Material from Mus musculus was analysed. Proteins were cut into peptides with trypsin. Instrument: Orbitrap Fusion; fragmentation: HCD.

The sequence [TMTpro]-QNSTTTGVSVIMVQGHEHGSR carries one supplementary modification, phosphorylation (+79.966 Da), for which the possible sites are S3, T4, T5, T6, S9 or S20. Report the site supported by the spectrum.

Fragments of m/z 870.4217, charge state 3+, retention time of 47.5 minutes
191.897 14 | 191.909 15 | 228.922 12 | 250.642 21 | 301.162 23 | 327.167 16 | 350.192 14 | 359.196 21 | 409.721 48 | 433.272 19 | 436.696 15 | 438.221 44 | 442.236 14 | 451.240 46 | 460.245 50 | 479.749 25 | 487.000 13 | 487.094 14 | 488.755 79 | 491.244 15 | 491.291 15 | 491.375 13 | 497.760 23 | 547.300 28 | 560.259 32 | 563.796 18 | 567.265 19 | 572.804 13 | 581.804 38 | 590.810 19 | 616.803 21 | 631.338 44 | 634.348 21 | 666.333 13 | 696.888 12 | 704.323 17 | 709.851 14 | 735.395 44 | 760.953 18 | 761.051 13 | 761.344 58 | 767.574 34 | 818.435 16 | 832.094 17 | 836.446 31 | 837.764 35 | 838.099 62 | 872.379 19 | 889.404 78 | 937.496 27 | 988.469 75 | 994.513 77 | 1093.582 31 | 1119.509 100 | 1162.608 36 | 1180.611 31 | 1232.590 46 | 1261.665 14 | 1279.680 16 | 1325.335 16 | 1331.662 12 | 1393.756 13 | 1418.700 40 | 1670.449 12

A modification at S20 accounts for b9 at 1180.611 and b10 at 1279.680, whereas one at S9 does not. On the basis of b7 at 994.513, b8 at 1093.582 and b9 at 1180.611, the site that fits is S20, not T6. b5 at 836.446, b7 at 994.513 and b9 at 1180.611 can be matched with the modification on S20, but not with it on T5. The answer is S20, corresponding to [TMTpro]-QNSTTTGVSVIMVQGHEHGS[Phospho]R.

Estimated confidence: secure
Interpreted peaks:
ion	m/z
y3-98	301.16
b1	433.27
y4-98	438.22
y10-98(2+)	560.26
y5-98	567.27
y11-98(2+)	616.80
b3	634.35
y12-98(2+)	666.33
y6-98	704.32
y13-98(2+)	709.85
b4	735.40
y7-98	761.34
b5-18	818.44
b5	836.45
prec-98(3+)	837.76
prec-98(3+) isotope	838.10
y8-98	889.40
b6	937.50
b7	994.51
b8	1093.58
y10-98	1119.51
b9-18	1162.61
b9	1180.61
y11-98	1232.59
b10-18	1261.67
b10	1279.68
y12-98	1331.66
y13-98	1418.70